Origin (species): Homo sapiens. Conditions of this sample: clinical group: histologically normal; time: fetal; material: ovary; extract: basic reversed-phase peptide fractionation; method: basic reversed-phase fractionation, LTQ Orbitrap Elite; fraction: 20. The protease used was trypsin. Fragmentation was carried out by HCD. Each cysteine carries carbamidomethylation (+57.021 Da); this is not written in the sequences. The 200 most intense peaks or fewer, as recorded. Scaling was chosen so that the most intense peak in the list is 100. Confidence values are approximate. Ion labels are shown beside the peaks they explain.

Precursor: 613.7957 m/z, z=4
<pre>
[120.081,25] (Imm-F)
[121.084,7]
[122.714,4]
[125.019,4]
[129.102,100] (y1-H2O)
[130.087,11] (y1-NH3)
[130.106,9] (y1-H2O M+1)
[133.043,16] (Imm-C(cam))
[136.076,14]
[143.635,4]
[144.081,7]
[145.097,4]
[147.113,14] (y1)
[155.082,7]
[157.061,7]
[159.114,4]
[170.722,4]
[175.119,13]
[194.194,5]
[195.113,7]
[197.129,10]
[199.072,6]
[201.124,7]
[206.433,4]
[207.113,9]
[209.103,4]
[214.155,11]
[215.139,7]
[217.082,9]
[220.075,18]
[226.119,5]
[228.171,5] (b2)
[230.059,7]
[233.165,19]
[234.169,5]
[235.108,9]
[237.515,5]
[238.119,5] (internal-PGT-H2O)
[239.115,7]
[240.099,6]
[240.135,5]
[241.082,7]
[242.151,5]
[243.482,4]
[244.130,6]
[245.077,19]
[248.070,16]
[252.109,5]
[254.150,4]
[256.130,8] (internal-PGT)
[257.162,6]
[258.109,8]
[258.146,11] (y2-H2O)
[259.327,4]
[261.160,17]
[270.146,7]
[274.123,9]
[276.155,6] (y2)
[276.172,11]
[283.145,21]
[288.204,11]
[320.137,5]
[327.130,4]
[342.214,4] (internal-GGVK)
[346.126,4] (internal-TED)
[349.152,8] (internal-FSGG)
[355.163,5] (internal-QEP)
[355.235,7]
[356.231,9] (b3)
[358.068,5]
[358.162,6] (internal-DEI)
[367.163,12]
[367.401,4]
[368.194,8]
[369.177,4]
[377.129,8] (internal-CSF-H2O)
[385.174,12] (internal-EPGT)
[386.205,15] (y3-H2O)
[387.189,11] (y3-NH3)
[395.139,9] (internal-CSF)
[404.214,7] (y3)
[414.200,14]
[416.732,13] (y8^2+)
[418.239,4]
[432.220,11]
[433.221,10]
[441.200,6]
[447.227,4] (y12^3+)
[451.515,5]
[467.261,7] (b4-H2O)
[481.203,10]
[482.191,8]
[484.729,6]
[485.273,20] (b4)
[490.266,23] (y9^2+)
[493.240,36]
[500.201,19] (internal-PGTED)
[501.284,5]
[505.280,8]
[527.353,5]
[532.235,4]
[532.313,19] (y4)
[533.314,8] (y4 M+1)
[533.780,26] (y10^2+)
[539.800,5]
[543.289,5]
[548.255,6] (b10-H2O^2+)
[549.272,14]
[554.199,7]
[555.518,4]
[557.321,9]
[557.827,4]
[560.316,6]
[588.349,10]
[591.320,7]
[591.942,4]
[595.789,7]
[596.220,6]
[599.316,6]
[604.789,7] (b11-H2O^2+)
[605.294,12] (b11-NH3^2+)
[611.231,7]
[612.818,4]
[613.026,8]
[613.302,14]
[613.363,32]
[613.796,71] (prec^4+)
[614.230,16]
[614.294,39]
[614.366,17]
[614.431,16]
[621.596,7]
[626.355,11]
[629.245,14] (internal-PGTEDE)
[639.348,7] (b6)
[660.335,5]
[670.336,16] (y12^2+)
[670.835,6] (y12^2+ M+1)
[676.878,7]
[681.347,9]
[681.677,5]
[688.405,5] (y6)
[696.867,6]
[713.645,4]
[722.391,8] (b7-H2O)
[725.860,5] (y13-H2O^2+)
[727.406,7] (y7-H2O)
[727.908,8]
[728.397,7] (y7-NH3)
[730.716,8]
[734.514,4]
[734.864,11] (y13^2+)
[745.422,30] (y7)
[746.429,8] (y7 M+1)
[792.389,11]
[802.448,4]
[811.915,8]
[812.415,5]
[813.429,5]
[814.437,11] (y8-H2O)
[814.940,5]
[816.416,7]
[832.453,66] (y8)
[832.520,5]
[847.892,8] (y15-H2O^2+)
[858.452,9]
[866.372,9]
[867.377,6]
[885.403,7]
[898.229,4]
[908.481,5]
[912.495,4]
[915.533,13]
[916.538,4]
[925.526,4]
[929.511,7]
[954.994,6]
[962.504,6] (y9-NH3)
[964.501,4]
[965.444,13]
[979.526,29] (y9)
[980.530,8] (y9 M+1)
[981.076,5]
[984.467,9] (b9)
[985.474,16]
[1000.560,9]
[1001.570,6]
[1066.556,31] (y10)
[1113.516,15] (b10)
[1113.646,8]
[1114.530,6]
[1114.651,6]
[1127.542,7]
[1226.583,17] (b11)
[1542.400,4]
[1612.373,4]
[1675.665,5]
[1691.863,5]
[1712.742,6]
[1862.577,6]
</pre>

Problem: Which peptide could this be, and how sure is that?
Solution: VKQEPGTEDEICSFSGGVKQEK, confident

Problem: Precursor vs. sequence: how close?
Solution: The theoretical value, m/z 613.7970, yields a relative error of -2.1 ppm.

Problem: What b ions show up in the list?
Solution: b2, b3, b4, b6, b9, b10 and b11.